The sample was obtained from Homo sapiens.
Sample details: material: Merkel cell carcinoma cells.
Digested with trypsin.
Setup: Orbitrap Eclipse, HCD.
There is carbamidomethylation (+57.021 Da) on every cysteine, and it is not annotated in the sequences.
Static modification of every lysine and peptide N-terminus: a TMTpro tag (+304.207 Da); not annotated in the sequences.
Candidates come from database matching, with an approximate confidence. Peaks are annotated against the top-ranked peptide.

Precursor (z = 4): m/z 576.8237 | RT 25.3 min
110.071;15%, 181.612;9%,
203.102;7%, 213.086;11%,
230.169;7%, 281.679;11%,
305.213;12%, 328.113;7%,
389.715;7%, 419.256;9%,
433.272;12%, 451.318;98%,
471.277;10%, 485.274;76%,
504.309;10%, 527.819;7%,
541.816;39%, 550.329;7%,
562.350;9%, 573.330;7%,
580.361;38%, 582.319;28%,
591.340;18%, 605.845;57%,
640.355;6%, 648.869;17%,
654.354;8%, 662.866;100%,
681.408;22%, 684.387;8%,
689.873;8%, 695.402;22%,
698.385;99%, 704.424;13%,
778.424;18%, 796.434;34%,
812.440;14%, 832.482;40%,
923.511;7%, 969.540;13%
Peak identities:
ion	m/z
y1 +K	451.318
y2 +E	580.361
y3 +T	681.408
y4 +D	796.434
b1 +Q	433.272
b2 +A	504.309
b3 +S	591.340
b4 +I	704.424
b5 +Q	832.482
b6 +H	969.540
b6(2+)	485.274
b7(2+) +I	541.816
b8(2+) +Q	605.845
b9(2+) +N	662.866
b10(2+) +A	698.385
b12(2+) +ID	812.440
y2-18	562.350
y2-18(2+)	281.679
y4-18	778.424
y4-18(2+)	389.715
b3-18	573.330
b9-17(2+)	654.354
b10-17(2+)	689.873
immonium H	110.071
tag ion	305.213
Best match: QASIQHIQNAIDTEK
Posterior probability: 99%
PTMs: only the fixed ones
Chemical formula: C87[13C]14H168N24[15N]4O32
Precursor error: -3.2 ppm
Share of listed intensity explained: 83%
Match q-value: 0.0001
Taxon: Homo sapiens
Measured neutral mass: 2303.266 Da